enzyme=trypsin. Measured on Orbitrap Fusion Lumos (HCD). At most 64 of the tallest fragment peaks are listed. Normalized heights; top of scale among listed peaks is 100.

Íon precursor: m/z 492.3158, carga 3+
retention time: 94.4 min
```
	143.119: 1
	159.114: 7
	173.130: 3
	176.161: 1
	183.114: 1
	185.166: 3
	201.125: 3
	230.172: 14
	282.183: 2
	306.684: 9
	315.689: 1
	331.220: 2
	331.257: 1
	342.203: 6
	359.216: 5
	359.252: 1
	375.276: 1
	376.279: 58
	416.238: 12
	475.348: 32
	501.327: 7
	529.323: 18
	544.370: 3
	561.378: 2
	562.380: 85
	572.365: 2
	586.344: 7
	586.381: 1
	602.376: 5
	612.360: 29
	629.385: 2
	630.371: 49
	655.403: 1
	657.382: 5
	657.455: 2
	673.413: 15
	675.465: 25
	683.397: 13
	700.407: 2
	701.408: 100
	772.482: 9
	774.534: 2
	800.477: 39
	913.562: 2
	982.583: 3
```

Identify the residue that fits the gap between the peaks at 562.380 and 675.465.
Here the gap is 113.085, a match for leucine or isoleucine (L/I) with its residue mass of 113.084.

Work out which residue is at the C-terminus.
Lysine [K].

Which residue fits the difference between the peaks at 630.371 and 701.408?
The peaks are 71.037 apart, matching alanine (A) with residue mass 71.037.

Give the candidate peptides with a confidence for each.
(tmt)-EGLTAVISVK(tmt) (prob. 99%)

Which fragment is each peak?
y1 (376.279); y2 (475.348); y3 (562.380); y4 (675.465); y5 (774.534); b1 (359.216); b2 (416.238); b3 (529.323); b4 (630.371); b5 (701.408); b6 (800.477); b7 (913.562); y1-NH3 (359.252); y3-H2O (544.370); y4-H2O (657.455); b4-H2O (612.360); b5-H2O (683.397); b8-H2O (982.583); a1 (331.220); a3 (501.327); a4 (602.376); a5 (673.413); a6 (772.482); int(IS-CO) (173.130); int(IS-H2O) (183.114); int(IS) (201.125); tag ion (230.172)

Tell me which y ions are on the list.
y1, y2, y3, y4 and y5.

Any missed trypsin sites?
Missed sites: 0.